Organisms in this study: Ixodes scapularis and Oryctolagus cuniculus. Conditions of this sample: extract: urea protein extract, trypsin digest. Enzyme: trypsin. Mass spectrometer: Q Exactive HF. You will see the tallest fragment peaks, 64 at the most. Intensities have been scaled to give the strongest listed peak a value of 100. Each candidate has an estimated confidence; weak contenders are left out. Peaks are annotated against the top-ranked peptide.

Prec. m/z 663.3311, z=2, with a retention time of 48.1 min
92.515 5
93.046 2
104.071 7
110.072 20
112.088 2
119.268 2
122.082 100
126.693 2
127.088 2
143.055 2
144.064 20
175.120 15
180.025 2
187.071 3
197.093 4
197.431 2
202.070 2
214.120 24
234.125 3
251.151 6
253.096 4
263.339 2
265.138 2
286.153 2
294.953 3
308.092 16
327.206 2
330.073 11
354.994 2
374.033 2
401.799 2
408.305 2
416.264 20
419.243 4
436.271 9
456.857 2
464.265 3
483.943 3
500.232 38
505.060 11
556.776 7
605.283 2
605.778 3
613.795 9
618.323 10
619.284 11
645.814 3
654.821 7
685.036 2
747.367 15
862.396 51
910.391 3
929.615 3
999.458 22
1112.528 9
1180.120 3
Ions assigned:
- y1 +R, 175.12
- y3 +LQ, 416.26
- y5 +SD, 618.32
- y6 +E, 747.37
- y7 +D, 862.40
- y8 +H, 999.46
- y8^2, 500.23
- y9^2 +L, 556.78
- y10^2 +N, 613.80
- b2 +VN, 214.12
- b3 +L, 327.21
- b4 +H, 464.27
- b8, 910.39
- y2-NH3, 286.15
- y10-NH3^2, 605.28
- b2-NH3, 197.09
- a4, 436.27
- parent-NH3^2, 654.82
- internal LH, 251.15
- internal HD, 253.10
- Imm-H, 110.07
- Imm-R-NH3, 112.09
Plausible peptides:
1. VNLHDESDLQR, 0.99
Elemental formula: C54H88N18O21
Monoisotopic mass: 1324.6371 Da
Explained intensity: 53%
Protein's organism: Ixodes scapularis
Observed mass: 1324.648 Da